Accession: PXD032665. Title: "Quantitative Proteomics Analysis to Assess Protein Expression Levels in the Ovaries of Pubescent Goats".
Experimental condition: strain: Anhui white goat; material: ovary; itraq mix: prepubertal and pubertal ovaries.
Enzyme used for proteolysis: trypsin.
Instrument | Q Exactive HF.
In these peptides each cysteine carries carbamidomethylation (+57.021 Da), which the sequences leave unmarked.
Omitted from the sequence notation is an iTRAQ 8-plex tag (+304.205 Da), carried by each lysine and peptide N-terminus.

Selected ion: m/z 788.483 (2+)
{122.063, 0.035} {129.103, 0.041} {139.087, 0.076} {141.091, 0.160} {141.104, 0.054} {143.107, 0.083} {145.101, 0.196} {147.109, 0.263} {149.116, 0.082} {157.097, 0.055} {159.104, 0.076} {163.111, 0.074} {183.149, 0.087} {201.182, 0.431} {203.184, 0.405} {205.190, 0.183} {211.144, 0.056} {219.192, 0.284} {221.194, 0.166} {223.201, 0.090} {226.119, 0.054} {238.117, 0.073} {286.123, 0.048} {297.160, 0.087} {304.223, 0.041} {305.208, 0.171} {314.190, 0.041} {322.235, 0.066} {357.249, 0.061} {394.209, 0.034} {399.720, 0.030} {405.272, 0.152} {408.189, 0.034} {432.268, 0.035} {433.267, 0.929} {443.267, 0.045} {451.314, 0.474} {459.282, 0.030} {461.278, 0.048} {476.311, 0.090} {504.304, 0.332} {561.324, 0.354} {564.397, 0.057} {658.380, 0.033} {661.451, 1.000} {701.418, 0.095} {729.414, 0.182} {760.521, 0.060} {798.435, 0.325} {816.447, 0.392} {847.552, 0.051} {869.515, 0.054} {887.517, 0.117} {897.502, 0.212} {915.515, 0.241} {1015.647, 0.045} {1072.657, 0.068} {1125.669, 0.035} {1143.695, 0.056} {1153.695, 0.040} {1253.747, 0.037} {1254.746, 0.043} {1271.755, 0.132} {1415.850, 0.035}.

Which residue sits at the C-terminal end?
Lysine, symbol K.

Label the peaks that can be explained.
[(451.314, "y1 +K"), (564.397, "y2 +L"), (661.451, "y3 +P"), (760.521, "y4 +V"), (847.552, "y5 +S"), (1015.647, "y7 +PA"), (1072.657, "y8 +G"), (1143.695, "y9 +A"), (433.267, "b1 +Q"), (504.304, "b2 +A"), (561.324, "b3 +G"), (658.380, "b4 +P"), (729.414, "b5 +A"), (816.447, "b6 +S"), (915.515, "b7 +V"), (798.435, "b6-18"), (897.502, "b7-18"), (405.272, "a1"), (476.311, "a2"), (701.418, "a5"), (887.517, "a7"), (183.149, "PL-28 internal"), (211.144, "PL internal"), (226.119, "AGP internal"), (305.208, "tag ion")]

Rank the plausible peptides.
QAGPASVPLK
Reliability: very strong, 99%

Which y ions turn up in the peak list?
y1, y2, y3, y4, y5, y7, y8 and y9.

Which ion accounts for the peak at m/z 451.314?
The signal at m/z 451.314 is annotated y1: the last residue (K), charge 1+.

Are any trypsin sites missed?
Missed cleavages: none.

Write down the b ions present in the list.
b1, b2, b3, b4, b5, b6 and b7.